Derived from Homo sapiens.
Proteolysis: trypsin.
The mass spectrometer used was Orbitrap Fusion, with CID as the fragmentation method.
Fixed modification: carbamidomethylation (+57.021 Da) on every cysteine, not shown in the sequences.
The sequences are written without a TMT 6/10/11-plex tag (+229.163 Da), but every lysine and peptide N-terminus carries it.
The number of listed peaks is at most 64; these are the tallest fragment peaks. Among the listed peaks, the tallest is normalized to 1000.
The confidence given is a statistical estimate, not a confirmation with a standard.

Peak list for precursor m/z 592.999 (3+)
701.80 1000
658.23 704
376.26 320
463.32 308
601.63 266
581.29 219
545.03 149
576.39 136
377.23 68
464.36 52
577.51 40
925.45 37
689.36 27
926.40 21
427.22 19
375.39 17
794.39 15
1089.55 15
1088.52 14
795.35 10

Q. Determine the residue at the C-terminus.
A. K, lysine.

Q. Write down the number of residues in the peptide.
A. 12 residues long.

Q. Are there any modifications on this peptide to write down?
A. No modifications to list.

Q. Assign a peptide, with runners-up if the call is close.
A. YMGAAAMYLISK
Match confidence: 99%

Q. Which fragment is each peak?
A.
| m/z | ion |
|---|---|
| 376.26 | y(1)+ |
| 463.32 | y(2)+ |
| 581.29 | b(3)+ |
| 576.39 | y(3)+ |
| 925.45 | b(7)+ |
| 794.39 | b(6)+ |
| 1088.52 | b(8)+ |

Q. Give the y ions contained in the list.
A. y1, y2 and y3.

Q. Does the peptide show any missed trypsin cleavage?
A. Zero.

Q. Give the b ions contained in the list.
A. b3, b6, b7 and b8.

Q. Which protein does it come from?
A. Prostaglandin E synthase 2 (PTGES2, Q9H7Z7), residues 280 to 291.